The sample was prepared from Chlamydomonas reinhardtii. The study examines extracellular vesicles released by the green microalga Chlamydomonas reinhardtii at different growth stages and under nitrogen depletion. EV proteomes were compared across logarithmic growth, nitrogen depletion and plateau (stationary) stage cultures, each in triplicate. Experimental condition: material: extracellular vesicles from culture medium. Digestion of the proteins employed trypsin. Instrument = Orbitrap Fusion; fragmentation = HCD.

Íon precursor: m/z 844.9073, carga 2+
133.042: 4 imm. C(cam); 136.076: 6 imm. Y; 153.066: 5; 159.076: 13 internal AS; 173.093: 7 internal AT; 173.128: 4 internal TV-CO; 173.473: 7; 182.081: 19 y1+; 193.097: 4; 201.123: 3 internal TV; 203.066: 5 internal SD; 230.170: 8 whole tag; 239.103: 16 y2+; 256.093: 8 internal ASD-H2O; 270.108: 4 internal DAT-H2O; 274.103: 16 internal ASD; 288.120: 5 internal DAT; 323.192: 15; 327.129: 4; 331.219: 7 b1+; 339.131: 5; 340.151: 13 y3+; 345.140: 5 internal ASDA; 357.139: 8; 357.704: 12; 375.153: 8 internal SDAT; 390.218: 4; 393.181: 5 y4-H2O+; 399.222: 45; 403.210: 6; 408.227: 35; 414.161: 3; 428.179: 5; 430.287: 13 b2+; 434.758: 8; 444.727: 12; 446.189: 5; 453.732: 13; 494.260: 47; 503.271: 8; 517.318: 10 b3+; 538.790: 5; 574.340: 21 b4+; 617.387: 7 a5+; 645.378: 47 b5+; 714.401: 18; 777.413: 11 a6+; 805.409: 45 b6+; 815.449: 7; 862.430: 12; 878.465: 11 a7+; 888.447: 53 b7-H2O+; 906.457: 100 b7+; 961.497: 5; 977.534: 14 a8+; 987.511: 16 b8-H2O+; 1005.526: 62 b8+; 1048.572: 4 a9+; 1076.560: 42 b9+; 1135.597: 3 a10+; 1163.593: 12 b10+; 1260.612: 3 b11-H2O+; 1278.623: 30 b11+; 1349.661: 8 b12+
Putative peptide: [TMT6plex]-TVSGAC[Carbamidomethyl]TVASDATGY
Assignment confidence: confident
PTMs: a TMT 6/10/11-plex tag on the N-terminus and carbamidomethylation on C6
Chemical formula: C67[13C]4H114N17[15N]O27S
Calculated monoisotopic mass: 1687.7926 Da
Explained intensity: 69%
Backbone bonds with an ion: 14 of 14
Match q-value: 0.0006
Cleavage: one end was not made by the enzyme